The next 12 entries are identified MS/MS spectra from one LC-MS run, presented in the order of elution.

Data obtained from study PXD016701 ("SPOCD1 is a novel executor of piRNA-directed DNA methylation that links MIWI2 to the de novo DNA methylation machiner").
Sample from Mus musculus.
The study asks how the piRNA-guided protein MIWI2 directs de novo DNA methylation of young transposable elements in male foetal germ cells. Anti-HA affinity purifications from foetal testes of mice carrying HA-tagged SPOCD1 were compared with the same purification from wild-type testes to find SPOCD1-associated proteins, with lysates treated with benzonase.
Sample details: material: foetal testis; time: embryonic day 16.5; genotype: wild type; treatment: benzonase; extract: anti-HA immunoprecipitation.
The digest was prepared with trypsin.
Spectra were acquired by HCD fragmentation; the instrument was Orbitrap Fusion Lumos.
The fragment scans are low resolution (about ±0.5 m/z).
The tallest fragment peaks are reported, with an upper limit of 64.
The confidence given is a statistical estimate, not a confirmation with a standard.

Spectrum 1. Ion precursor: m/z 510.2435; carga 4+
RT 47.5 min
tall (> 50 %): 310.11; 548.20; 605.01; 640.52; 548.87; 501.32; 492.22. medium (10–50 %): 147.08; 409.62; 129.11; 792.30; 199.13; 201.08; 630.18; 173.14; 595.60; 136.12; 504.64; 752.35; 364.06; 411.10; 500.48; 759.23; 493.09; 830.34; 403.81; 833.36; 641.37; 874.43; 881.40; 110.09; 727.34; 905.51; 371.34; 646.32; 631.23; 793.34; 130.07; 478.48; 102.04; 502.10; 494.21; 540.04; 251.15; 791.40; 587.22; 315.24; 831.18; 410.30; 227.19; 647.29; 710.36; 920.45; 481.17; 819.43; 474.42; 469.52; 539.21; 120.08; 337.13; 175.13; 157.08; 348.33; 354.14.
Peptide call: HSEM[Oxidation]EEAIGTVKDKYER (0.99)
Chemical formula: C85H136N24O32S | Precursor mass error: -1.2 ppm | Intensity explained: 26% | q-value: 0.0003
Ion assignments:
175.13  y1 +R
710.36  y5
469.52  y7++ +VK
548.20  y9++ +GT
605.01  y10++ +I
403.81  y10+++
640.52  y11++ +A
354.14  b3 +HSE
251.15  b4++ +M[Oxidation]
630.18  b5 +E
759.23  b6 +E
830.34  b7 +A
157.08  y1-H2O
110.09  Imm-H
136.12  Imm-Y

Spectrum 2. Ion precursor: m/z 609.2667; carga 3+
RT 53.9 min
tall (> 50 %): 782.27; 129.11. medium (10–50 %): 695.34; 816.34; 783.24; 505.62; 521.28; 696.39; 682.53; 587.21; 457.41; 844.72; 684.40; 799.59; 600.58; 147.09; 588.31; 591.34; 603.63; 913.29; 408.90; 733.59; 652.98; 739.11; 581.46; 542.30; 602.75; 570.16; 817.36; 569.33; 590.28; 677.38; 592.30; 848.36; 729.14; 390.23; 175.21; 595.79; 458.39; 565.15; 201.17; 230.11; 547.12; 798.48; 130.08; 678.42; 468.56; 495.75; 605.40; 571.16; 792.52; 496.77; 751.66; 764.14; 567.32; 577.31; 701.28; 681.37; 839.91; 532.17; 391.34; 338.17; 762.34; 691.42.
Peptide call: TKC[Carbamidomethyl]PTIDPMSSSGEC[Carbamidomethyl]R (0.99)
Chemical formula: C71H120N22O28S3 | Precursor mass error: -1.2 ppm | Intensity explained: 32% | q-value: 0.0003
Ion assignments:
175.21  y1 +R
521.28  y4 +GEC[Carbamidomethyl]
695.34  y6 +SS
782.27  y7 +S
505.62  y9++ +PM
230.11  b2 +TK
390.23  b3 +C[Carbamidomethyl]
701.28  b6 +PTI
816.34  b7 +D
408.90  b7++
457.41  b8++ or y8++
913.29  y8 or b8
783.24  y7 isotope
817.36  b7 isotope

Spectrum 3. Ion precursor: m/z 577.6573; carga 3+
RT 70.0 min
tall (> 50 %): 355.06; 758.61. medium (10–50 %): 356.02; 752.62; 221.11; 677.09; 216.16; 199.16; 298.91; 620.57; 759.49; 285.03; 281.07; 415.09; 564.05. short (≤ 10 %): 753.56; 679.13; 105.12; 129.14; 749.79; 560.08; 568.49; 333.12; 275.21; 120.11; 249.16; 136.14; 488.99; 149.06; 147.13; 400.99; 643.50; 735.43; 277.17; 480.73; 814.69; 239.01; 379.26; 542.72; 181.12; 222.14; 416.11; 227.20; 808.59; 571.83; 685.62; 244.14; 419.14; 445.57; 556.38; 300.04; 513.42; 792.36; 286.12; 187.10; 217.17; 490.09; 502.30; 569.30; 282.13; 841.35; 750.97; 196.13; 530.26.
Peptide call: SQYLLTAIHKWDKK (0.99)
Chemical formula: C81H127N21O21 | Precursor mass error: -0.8 ppm | Intensity explained: 26% | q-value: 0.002
Ion assignments:
147.13  y1 +K
275.21  y2 +K
841.35  y6
513.42  y8++ +AI
564.05  y9++ +T
620.57  y10++ +L
677.09  y11++ +L
758.61  y12++ +Y
216.16  b2 +SQ
379.26  b3 +Y
129.14  y1-H2O
199.16  b2-NH3
136.14  Imm-Y

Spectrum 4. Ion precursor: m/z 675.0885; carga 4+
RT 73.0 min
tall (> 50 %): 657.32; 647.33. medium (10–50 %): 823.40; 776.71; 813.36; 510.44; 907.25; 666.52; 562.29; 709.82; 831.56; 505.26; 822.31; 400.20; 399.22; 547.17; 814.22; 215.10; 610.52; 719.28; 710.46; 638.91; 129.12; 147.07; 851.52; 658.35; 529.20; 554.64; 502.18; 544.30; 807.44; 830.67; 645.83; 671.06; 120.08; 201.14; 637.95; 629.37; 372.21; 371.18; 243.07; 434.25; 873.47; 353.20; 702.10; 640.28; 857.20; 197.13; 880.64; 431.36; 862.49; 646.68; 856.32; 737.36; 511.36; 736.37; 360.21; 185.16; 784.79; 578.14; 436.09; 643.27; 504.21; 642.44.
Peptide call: ELQTVSEHIHSC[Carbamidomethyl]LGSPADSFAGVKK (0.99)
Chemical formula: C116H185N33O39S | Precursor mass error: +0.8 ppm | Intensity explained: 20% | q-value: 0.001
Ion assignments:
147.07  y1 +K
431.36  y4 +GVK
502.18  y5 +A
736.37  y7 +SF
851.52  y8 +D
510.44  y10++ +PA
638.91  y13++ +LGS
776.71  y22+++
243.07  b2 +EL
371.18  b3 +Q
353.20  b3-H2O
640.28  b6-H2O
215.10  a2
120.08  Imm-F

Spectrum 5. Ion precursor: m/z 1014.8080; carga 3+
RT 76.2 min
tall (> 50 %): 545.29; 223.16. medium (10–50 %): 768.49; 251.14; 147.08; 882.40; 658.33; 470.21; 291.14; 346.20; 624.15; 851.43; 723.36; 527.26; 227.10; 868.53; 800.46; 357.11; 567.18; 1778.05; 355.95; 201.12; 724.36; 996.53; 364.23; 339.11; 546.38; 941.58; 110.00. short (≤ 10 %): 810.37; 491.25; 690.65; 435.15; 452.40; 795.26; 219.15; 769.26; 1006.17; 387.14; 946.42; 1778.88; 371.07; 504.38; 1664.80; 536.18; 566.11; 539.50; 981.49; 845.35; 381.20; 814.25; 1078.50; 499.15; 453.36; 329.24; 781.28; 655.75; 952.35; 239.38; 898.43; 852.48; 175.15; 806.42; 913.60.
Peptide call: THADAQVQTEAPEEPAAM[Oxidation]APVSQYDTLR (0.99)
Chemical formula: C128H200N36O48S | Precursor mass error: -0.5 ppm | Intensity explained: 24% | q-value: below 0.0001
Ion assignments:
175.15  y1 +R
504.38  y4 +DTL
795.26  y6 +QY
882.40  y7 +S
491.25  y8++ +V
1078.50  y9 +P
768.49  y14++
1664.80  y15 +E
946.42  y17++ +PE
624.15  b6
723.36  b7 +V
851.43  b8 +Q
952.35  b9 +T
981.49  y8 or y18++
110.00  Imm-H
852.48  b8 isotope

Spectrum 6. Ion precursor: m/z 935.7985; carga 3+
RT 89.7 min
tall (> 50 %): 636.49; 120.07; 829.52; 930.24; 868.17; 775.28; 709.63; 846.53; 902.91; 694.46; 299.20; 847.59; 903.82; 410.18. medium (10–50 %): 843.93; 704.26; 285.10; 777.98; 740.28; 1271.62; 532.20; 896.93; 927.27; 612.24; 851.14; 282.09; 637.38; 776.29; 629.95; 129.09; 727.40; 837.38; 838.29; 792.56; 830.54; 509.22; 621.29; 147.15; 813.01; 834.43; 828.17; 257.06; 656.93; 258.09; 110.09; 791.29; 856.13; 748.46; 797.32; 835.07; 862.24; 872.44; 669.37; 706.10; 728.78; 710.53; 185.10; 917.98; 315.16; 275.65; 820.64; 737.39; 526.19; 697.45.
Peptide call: QGIQVNSQFQQEFPSLQAAGDQEKK (0.99)
Chemical formula: C121H189N35O42 | Precursor mass error: +0.3 ppm | Intensity explained: 34% | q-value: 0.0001
Ion assignments:
147.15  y1 +K
532.20  y4 +QEK
704.26  y6 +GD
775.28  y7 +A
846.53  y8 +A
1271.62  y12
636.49  y12++
709.63  y13++ +F
902.91  y16++ +QQE
299.20  b3 +QGI
526.19  b5 +QV
727.40  b7 +NS
694.46  b12++
129.09  y1-H2O
257.06  y2-H2O
120.07  Imm-F
776.29  y7 isotope

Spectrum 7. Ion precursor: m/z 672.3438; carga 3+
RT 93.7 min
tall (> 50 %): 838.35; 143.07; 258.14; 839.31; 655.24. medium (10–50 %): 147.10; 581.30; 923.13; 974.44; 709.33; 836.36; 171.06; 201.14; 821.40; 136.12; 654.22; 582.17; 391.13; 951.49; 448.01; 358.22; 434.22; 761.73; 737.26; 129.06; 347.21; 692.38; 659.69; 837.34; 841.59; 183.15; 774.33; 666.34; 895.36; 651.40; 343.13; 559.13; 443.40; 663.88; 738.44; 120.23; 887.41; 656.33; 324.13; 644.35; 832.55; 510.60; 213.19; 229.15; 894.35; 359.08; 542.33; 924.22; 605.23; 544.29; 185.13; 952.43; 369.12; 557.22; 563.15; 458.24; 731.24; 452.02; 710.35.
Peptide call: AVYC[Carbamidomethyl]KDVLDIEQFSTVK (0.99)
Chemical formula: C90H143N21O29S | Precursor mass error: +0.7 ppm | Intensity explained: 50% | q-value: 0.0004
Ion assignments:
147.10  y1 +K
347.21  y3 +TV
434.22  y4 +S
581.30  y5 +F
709.33  y6 +Q
838.35  y7 +E
951.49  y8 +I
841.59  y14++
923.13  y15++ +Y
171.06  b2 +AV
737.26  b6
369.12  b6++
836.36  b7 +V
654.22  b11++
129.06  y1-H2O
229.15  y2-NH3
821.40  y7-NH3
605.23  b5-NH3
143.07  a2
666.34  precursor-H2O+++
136.12  Imm-Y
710.35  y6 isotope
837.34  b7 isotope
839.31  y7 isotope
952.43  y8 isotope

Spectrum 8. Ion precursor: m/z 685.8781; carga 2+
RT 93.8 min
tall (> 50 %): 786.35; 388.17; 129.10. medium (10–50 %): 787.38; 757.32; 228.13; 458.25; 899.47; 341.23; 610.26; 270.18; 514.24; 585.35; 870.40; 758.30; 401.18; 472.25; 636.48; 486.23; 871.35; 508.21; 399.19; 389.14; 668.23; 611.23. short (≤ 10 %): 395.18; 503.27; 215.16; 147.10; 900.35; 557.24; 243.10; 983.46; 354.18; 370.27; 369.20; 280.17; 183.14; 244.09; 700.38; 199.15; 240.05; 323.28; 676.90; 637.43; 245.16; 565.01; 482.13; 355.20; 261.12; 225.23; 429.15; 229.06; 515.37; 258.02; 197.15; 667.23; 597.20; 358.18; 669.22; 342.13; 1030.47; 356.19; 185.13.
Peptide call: VKIMLPWDPSGK (0.99)
Chemical formula: C64H103N15O16S | Precursor mass error: -0.8 ppm | Intensity explained: 51% | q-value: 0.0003
Ion assignments:
147.10  y1 +K
388.17  y4 +PSG
503.27  y5 +D
786.35  y7 +PW
899.47  y8 +L
1030.47  y9 +M
636.48  y11++ +KI
228.13  b2 +VK
341.23  b3 +I
472.25  b4 +M
585.35  b5 +L
983.46  b8 +PWD
129.10  y1-H2O
370.27  y4-H2O
486.23  y5-NH3
323.28  b3-H2O
676.90  precursor-H2O++
389.14  y4 isotope
787.38  y7 isotope
900.35  y8 isotope

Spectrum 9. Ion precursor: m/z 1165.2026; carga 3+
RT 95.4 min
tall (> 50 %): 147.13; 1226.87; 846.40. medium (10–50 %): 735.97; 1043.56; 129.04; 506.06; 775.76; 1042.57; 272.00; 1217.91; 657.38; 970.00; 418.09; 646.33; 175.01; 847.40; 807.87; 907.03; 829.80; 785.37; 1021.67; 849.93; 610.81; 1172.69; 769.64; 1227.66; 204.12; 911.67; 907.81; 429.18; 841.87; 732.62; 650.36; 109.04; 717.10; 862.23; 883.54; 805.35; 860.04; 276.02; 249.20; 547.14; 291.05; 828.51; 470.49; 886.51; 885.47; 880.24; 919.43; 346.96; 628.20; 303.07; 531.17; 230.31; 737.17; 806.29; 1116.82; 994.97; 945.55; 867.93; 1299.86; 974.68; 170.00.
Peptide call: [Acetyl]-SC[Carbamidomethyl]DTQEATREC[Carbamidomethyl]LGMNLDGNKEPVSLVESGVR (0.90)
Chemical formula: C140H233N43O55S3 | Precursor mass error: -1.7 ppm | Intensity explained: 38% | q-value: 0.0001
Ion assignments:
175.01  y1 +R
418.09  y4 +SGV
547.14  y5 +E
646.33  y6 +V
846.40  y8 +SL
945.55  y9 +V
1042.57  y10 +P
650.36  y12++ +KE
735.97  y14++ +GN
849.93  y16++ +LD
907.03  y17++ +N
506.06  b4
610.81  b10++
775.76  b13++ +C[Carbamidomethyl]LG
1226.87  b21++
883.54  b23+++ +PV
272.00  b2-H2O
1217.91  b21-H2O++ or b21-NH3++
847.40  y8 isotope

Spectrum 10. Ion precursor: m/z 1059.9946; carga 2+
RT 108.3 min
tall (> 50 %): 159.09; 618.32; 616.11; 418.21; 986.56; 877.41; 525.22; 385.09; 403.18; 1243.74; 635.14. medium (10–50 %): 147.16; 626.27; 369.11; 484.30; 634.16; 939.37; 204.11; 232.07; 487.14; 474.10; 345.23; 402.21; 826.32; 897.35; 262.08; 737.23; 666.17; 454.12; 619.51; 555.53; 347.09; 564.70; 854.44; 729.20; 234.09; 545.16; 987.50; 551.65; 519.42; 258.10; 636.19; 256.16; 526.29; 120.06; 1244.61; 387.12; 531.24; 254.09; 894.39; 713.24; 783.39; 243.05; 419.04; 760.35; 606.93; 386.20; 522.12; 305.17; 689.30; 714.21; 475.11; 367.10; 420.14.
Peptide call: ESWC[Carbamidomethyl]AIEPC[Carbamidomethyl]PEAASLLASK (0.99)
Chemical formula: C91H143N23O31S2 | Precursor mass error: -0.7 ppm | Intensity explained: 35% | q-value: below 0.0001
Ion assignments:
147.16  y1 +K
234.09  y2 +S
305.17  y3 +A
418.21  y4 +L
531.24  y5 +L
618.32  y6 +S
689.30  y7 +A
760.35  y8 +A
986.56  y10 +PE
1243.74  y12 +PC[Carbamidomethyl]
403.18  b3 +ESW
634.16  b5 +C[Carbamidomethyl]A
385.09  b3-H2O
545.16  b4-H2O
159.09  Imm-W
419.04  y4 isotope
619.51  y6 isotope
987.50  y10 isotope
1244.61  y12 isotope

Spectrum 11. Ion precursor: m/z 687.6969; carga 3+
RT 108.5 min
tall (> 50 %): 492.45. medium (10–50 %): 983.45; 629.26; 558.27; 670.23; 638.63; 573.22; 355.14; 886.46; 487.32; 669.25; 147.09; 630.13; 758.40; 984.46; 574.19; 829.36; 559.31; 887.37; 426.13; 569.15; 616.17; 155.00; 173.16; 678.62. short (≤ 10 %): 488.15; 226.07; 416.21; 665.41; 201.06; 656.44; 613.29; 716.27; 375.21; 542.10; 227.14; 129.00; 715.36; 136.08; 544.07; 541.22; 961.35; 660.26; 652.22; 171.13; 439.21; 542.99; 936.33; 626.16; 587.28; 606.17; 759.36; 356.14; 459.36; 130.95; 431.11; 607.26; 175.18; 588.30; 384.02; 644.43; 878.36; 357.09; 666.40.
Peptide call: ATGMLLQYTVPGAEAAAQLR (0.99)
Chemical formula: C90H149N25O28S | Precursor mass error: -1.7 ppm | Intensity explained: 46% | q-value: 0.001
Ion assignments:
175.18  y1 +R
416.21  y3 +QL
487.32  y4 +A
558.27  y5 +A
629.26  y6 +A
758.40  y7 +E
829.36  y8 +A
886.46  y9 +G
983.45  y10 +P
492.45  y10++
173.16  b2 +AT
587.28  b6
715.36  b7 +Q
878.36  b8 +Y
652.22  b13++
155.00  b2-H2O
961.35  b9-H2O
136.08  Imm-Y
630.13  y6 isotope
759.36  y7 isotope
984.46  y10 isotope

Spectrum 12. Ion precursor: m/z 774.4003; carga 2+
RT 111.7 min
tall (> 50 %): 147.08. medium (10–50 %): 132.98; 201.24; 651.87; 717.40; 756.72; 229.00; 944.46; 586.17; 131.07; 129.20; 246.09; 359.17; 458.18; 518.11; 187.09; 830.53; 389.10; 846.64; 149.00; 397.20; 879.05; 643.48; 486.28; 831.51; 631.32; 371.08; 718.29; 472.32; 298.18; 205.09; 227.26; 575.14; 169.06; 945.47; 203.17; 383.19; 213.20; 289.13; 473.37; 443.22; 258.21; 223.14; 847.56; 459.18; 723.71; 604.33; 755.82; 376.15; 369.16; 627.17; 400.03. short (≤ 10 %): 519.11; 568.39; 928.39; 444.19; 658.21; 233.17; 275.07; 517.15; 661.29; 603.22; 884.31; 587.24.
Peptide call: DLC[Carbamidomethyl]NTNLMQVLVK (0.99)
Chemical formula: C65H114N18O21S2 | Precursor mass error: +0.8 ppm | Intensity explained: 35% | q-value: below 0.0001
Ion assignments:
147.08  y1 +K
246.09  y2 +V
359.17  y3 +L
458.18  y4 +V
717.40  y6 +MQ
830.53  y7 +L
944.46  y8 +N
229.00  b2 +DL
389.10  b3 +C[Carbamidomethyl]
371.08  b3-H2O
201.24  a2
586.17  b5-H2O or y5
945.47  y8 isotope